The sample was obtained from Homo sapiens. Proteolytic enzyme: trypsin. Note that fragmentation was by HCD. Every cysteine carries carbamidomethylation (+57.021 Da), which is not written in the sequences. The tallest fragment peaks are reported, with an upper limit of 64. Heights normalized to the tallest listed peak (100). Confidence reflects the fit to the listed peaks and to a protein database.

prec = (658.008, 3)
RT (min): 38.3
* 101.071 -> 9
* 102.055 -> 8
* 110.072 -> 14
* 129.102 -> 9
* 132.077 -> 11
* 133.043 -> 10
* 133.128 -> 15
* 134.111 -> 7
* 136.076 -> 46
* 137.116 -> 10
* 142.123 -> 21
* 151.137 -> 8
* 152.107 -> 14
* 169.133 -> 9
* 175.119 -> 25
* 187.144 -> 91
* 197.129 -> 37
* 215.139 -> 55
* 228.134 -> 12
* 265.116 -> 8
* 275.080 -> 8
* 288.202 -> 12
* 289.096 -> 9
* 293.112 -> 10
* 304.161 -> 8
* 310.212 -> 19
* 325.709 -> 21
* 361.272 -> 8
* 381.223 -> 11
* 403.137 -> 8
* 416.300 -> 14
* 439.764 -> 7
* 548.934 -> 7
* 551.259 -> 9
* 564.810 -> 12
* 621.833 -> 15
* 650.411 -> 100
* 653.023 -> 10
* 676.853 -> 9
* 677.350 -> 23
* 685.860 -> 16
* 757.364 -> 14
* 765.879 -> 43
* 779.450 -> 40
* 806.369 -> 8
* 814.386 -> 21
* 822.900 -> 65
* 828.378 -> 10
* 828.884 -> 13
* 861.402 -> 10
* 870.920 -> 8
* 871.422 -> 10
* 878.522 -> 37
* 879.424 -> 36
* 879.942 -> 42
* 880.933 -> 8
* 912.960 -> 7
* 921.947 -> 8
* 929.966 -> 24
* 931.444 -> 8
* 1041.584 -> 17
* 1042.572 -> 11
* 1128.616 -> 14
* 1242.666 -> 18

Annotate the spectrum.
* 101.071 = immonium Q
* 102.055 = immonium E
* 110.072 = immonium H
* 133.043 = immonium C(cam)
* 136.076 = immonium Y
* 175.119 = y1
* 187.144 = a2
* 197.129 = b2-H2O
* 215.139 = b2
* 228.134 = internal LN
* 275.080 = internal NC
* 288.202 = y2
* 289.096 = internal CQ
* 310.212 = b3-H2O
* 325.709 = y5 2+
* 381.223 = y6-H2O 2+
* 403.137 = internal NCQ
* 416.300 = y3
* 439.764 = y7 2+
* 548.934 = y13 3+
* 564.810 = y9 2+
* 621.833 = y10 2+
* 650.411 = y5
* 676.853 = y11-H2O 2+
* 677.350 = y11-NH3 2+
* 685.860 = y11 2+
* 757.364 = y12-NH3 2+
* 765.879 = y12 2+
* 779.450 = y6
* 814.386 = y13-NH3 2+
* 822.900 = y13 2+
* 870.920 = y14-NH3 2+
* 871.422 = y14-NH3 2+ isotope
* 878.522 = y7
* 929.966 = y15 2+
* 1041.584 = y8
* 1128.616 = y9
* 1242.666 = y10

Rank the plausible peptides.
LTLNCQNSYVEPHKIR
Estimated confidence: 99%
Also possible: none in contention